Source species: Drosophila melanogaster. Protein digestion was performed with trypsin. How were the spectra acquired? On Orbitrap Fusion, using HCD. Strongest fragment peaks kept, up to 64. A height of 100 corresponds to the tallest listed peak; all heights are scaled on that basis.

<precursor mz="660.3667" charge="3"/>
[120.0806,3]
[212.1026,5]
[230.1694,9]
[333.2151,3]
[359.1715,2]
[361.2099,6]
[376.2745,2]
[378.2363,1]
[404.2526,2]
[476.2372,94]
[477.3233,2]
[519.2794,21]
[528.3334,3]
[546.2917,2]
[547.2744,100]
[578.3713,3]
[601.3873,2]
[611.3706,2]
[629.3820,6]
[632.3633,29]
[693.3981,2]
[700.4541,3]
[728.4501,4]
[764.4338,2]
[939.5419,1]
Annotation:
230.1694 tag ion
629.3820 b4
728.4501 b5
578.3713 y3
120.0806 immonium F
528.3334 b3
700.4541 a5
693.3981 y4
764.4338 y5
376.2745 y1
477.3233 y2
611.3706 b4-H2O
601.3873 a4
939.5419 b7
Interpretation: [+229.1629]-LGQTVPNFEADTTK[+229.1629]
Confidence: 90%
Modifications: a TMT 6/10/11-plex tag on the N-terminus and a TMT 6/10/11-plex tag on K14
Chemical formula: C82[13C]8H145N19[15N]2O28
Monoisotopic mass: 1978.0777 Da
Mass error: +0.3 ppm
Explained intensity: 14%
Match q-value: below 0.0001